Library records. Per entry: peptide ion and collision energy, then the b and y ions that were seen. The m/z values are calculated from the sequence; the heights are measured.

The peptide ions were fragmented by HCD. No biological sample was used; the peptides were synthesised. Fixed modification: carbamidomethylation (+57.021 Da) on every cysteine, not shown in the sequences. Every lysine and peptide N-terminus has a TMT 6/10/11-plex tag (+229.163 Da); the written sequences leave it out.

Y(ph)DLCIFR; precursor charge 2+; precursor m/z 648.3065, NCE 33
175.119[99.02] [y1]
322.187[36.01] [y2]
435.271[18.99] [y3]
473.200[9.00] [b1]
588.227[100.00] [b2]
595.302[14.00] [y4]
701.311[22.00] [b3]
708.386[79.98] [y5]
823.413[6.00] [y6]
861.342[47.00] [b4]
974.426[41.99] [b5]
1121.494[25.00] [b6]

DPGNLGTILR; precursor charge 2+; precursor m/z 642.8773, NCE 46
175.119[68.99] [y1]
288.203[9.00] [y2]
345.197[89.99] [b1]
401.287[4.00] [y3]
442.250[4.00] [b2]
499.271[14.00] [b3]
502.335[3.00] [y4]
559.356[9.00] [y5]
613.314[56.98] [b4]
672.440[5.00] [y6]
726.398[11.00] [b5]
783.420[22.00] [b6]
786.483[3.00] [y7]
843.505[8.00] [y8]
884.468[11.00] [b7]
940.557[100.00] [y9]
997.552[2.00] [b8]

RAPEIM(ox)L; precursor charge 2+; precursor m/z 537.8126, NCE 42
132.102[9.00] [y1]
279.137[7.00] [y2]
342.206[100.00] [b4^2+]
386.271[12.00] [b1]
398.748[18.99] [b5^2+]
457.308[3.00] [b2]
472.265[6.00] [b6^2+]
683.404[30.00] [b4]
796.488[10.00] [b5]

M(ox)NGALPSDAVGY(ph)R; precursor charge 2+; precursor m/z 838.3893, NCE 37
175.119[27.00] [y1]
377.206[9.00] [b1]
418.149[3.00] [y2]
472.697[1.00] [y8^2+]
475.170[12.00] [y3]
491.249[3.00] [b2]
548.270[5.00] [b3]
574.238[7.00] [y4]
619.307[13.00] [b4]
645.276[100.00] [y5]
732.391[18.01] [b5]
760.303[7.00] [y6]
847.335[5.00] [y7]
944.387[49.00] [y8]
1031.503[7.00] [b8]
1057.471[9.00] [y9]
1102.540[2.00] [b9]
1128.509[6.00] [y10]
1185.530[8.00] [y11]
1201.608[3.00] [b10]
1299.573[7.00] [y12]